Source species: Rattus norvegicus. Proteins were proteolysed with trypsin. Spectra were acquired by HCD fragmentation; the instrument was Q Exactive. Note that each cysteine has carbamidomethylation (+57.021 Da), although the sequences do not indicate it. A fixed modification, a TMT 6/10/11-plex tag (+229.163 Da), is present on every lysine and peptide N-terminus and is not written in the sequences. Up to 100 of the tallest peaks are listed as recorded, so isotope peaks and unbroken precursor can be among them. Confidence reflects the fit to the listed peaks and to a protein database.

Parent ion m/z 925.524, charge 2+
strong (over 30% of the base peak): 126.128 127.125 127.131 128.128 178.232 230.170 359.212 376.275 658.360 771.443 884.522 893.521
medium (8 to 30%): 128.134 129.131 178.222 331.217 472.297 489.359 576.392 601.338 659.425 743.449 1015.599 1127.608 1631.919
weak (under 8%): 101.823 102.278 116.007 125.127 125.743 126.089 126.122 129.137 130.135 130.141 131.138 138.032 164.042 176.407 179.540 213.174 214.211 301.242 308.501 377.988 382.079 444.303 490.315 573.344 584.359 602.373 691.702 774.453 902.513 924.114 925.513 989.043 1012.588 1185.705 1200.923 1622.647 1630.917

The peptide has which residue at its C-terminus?
Lysine, written K.

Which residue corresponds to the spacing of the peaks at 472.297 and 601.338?
Taking the difference yields 129.041, in agreement with glutamate (E), residue mass 129.043.

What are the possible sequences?
* ELEGLLQDM[Oxidation]SIK (99%)

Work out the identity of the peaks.
376.28: y1 | 489.36: y2 | 576.39: y3 | 359.21: b1 | 472.30: b2 | 601.34: b3 | 658.36: b4 | 771.44: b5 | 884.52: b6 | 1012.59: b7 | 1127.61: b8 | 659.43: y4-CH4SO | 774.45: y5-CH4SO | 902.51: y6-CH4SO | 1015.60: y7-CH4SO | 1185.71: y9-CH4SO | 331.22: a1 | 444.30: a2 | 573.34: a3 | 743.45: a5 | 893.52: p-CH4SO^2 | 925.51: p^2 | 230.17: tag ion | 126.12: tag reporter | 126.13: tag reporter | 127.13: tag reporter | 127.13: tag reporter | 128.13: tag reporter | 128.13: tag reporter | 129.13: tag reporter | 129.14: tag reporter | 130.14: tag reporter | 130.14: tag reporter | 131.14: tag reporter